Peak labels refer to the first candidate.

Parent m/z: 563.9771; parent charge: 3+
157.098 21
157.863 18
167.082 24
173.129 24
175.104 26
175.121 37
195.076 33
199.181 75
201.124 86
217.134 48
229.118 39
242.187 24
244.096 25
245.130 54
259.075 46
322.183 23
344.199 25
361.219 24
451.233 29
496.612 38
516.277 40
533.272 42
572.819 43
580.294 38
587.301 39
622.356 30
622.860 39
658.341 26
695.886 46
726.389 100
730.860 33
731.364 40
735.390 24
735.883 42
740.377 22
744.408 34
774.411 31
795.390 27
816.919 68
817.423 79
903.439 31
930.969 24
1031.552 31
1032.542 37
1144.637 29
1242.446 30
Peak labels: 175.121 (y1); 361.219 (y3); 533.272 (y5); 774.411 (y7); 903.439 (y8); 1031.552 (y9); 516.277 (y9^2); 1144.637 (y10); 572.819 (y10^2); 622.356 (y11^2); 695.886 (y12^2); 744.408 (y13^2); 496.612 (y13^3); 344.199 (y3-NH3); 175.104 (a2); 622.860 (y11^2+i)
Suggested sequence: TTPFVIKEQIGDSVR (almost certain, 99%)
Modified residues: none; Formula: C75H124N20O24; Precursor mass error: -0.2 ppm; Intensity explained: 31%; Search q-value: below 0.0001; Order taken from the database: Q9-I10, G11-D12, S13-V14

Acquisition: Material from Mus musculus was analysed. The peptides result from digestion with trypsin. MS instrument: Orbitrap Exploris 480 | fragmentation: HCD.